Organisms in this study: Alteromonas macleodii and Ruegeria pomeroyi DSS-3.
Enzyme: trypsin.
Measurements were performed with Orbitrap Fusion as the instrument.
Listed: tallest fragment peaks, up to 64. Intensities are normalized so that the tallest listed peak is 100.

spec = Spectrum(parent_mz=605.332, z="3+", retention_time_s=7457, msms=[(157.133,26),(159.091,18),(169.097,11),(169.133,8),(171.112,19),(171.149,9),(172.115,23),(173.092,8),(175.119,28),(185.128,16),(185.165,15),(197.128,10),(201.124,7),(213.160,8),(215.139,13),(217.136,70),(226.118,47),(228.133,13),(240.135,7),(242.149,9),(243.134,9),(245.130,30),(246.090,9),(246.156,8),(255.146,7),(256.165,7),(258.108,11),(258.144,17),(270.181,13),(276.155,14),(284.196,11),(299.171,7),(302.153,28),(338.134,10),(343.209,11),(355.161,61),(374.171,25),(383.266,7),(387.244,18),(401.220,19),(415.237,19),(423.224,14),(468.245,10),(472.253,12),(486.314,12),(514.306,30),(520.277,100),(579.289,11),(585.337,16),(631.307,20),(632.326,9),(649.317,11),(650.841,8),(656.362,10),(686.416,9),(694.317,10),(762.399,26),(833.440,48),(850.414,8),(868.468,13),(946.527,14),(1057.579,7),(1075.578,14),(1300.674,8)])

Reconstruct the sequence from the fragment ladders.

Precursor at m/z 605.332 and 3+, hence neutral mass 1812.974 Da.

y-ion ladder, read starting at the C-terminus, from H2O plus a proton (19.018):
y2 276.155: +257.137 = a gap that may be E + K, or R + T (this step gives no order)
y3 423.224: +147.069 = F
y4 520.277: +97.053 = P
y5 649.317: +129.040 = E
y6 762.399: +113.082 = L/I
y7 833.440: +71.041 = A
y8 946.527: +113.087 = L/I
y9 1075.578: +129.051 = E
y11 1300.674: +225.096 = a gap that may be P + Q (this step gives no order)
End of the y ladder to MH+: 513.31 = a gap of unknown composition

b fragments, read from the N-terminus, starting with one proton (1.007):
b2 245.130: +244.123 = a gap that may be F + P, or L/I + M (this step gives no order)
b3 302.153: +57.023 = G
b4 415.237: +113.084 = L/I
b5 514.306: +99.069 = V
b ion 868.468: +354.162 = a gap of unknown composition

What the steps support is <gap 244.123>GLV<gap 225.096>ELALEPF<gap 257.137>; they leave the rest open. Leu and Ile weigh the same, so both are written L.

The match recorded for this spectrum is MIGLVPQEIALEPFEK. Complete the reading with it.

244.123 = MI (calculated 244.125)
225.096 = PQ (calculated 225.111)
257.137 = EK (calculated 257.138)
Calculated mass 1812.970 Da; observed 1812.974 Da.

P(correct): 99%
Peak annotations:
520.277  y(4)
217.136  a(2)
355.161  internal PQE
833.440  y(7)
226.118  internal PQ
514.306  b(5)
245.130  b(2)
302.153  b(3)
762.399  y(6)
157.133  internal IA-CO
374.171  internal EPF
631.307  y(5)-H2O
171.112  internal IG
415.237  b(4)
387.244  a(4)
258.144  y(2)-H2O
185.128  internal IA
185.165  internal LV-CO
276.155  y(2)
423.224  y(3)
946.527  y(8)
1075.578  y(9)
215.139  internal EI-CO
868.468  b(8)
270.181  internal GLV
486.314  a(5)
649.317  y(5)
258.108  internal QE
284.196  internal IGL
468.245  internal PQEI
197.128  internal VP
243.134  internal EI
169.133  internal VP-CO
1300.674  y(11)
650.841  y(11)²⁺
213.160  internal LV
383.266  internal IGLV